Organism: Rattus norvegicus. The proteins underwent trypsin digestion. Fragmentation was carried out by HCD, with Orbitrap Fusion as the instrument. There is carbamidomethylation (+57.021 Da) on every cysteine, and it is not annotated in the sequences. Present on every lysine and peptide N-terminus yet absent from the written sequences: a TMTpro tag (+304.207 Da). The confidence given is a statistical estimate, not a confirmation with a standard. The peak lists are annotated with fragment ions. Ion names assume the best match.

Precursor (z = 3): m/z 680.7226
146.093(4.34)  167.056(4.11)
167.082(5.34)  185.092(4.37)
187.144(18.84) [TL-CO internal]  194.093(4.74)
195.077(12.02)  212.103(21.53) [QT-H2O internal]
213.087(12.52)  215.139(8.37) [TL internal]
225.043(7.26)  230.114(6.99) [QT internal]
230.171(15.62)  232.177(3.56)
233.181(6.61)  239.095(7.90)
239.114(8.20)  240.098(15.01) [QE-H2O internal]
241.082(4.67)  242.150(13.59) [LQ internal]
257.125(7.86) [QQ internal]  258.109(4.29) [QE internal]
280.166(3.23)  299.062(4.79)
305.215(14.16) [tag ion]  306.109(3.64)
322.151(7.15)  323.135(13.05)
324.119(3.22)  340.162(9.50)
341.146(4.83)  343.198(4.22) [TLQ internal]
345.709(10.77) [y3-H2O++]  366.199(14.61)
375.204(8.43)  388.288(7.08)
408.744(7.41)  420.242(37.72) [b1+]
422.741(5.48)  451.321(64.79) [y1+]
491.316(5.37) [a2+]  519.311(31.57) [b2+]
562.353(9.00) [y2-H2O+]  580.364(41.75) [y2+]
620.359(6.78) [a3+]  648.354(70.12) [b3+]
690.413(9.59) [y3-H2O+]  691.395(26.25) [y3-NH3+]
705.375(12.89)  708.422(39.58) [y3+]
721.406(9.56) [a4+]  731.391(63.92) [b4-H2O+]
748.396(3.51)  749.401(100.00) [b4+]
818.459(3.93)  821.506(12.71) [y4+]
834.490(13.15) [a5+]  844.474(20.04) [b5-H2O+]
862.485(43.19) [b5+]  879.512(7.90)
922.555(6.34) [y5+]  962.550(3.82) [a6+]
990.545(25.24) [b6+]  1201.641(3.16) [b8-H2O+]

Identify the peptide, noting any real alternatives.
DVETLQQTIQEK [0.99]

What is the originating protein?
Golgin B1 (Golgb1, G3V6A8), residues 880 to 891.

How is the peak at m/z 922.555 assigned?
Ion y5+ is the peak at m/z 922.555: the last 5 residues (TIQEK), charge 1+.

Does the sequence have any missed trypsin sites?
Zero.